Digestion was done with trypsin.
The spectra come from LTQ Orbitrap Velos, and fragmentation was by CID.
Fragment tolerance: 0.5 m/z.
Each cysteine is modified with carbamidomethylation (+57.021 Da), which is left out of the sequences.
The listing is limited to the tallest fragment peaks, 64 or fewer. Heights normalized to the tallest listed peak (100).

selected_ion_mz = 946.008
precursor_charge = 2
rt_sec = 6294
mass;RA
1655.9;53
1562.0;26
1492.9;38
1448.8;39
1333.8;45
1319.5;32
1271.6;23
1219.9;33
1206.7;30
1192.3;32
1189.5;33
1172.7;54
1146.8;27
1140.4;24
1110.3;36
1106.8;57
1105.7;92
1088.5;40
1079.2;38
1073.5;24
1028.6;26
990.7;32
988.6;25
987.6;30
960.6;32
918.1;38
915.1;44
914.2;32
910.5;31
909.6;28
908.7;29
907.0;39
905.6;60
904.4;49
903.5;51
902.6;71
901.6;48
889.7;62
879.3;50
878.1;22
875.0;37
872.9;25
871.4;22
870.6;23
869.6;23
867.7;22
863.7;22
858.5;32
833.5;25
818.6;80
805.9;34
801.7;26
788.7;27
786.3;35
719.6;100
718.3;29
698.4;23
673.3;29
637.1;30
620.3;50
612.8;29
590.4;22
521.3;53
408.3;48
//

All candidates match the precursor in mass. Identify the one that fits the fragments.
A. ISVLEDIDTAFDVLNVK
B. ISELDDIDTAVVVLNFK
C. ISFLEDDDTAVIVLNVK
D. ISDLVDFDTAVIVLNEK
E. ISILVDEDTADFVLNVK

It's B: ISELDDIDTAVVVLNFK. Matched b and y ions stand at 3 for A, 17 for B, 4 for C, 3 for D and 5 for E.

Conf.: 99%
Peak annotations: {"y3": 408.3, "y4": 521.3, "y6": 719.6, "y7": 818.6, "y8": 889.7, "y9": 990.7, "y10": 1105.7, "y12": 1333.8, "y13": 1448.8, "y14": 1562.0, "b6": 673.3, "b8": 901.6, "b10": 1073.5, "b11": 1172.7, "b12": 1271.6, "y7-NH3": 801.7, "y10 13C": 1106.8}